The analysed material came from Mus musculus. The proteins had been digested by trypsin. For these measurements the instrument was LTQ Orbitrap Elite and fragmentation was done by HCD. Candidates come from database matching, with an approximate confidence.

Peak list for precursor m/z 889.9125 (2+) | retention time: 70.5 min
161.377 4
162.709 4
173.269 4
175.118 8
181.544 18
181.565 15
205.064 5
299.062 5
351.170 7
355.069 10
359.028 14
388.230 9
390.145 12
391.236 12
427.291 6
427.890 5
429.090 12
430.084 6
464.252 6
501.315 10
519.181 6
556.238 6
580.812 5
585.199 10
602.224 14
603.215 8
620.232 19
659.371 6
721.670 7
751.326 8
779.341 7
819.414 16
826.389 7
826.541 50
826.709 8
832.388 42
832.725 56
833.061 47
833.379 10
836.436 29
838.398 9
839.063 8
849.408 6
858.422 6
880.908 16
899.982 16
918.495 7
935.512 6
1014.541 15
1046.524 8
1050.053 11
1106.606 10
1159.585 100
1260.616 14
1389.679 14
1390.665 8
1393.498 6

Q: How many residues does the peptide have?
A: Number of residues: 18.

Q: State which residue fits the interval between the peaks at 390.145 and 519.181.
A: The gap comes to 129.036. The residue that fits is glutamate (E), residue mass 129.043.

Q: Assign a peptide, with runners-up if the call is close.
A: NAGM(ox)ETPSGVC(cam)SALAAAR
Match confidence: 99%

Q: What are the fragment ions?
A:
- 1159.585: y12
- 620.232: b6
- 819.414: y8
- 880.908: p-18(2+)
- 1389.679: y14
- 1260.616: y13
- 602.224: b6-18
- 390.145: b4
- 501.315: y5
- 388.230: y4
- 175.118: y1
- 603.215: b6-17
- 918.495: y9
- 556.238: b6-64
- 519.181: b5

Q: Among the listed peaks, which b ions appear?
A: b4, b5 and b6.

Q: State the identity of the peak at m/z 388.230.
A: At m/z 388.230: y4, corresponding to the last 4 residues (AAAR), charge 1+.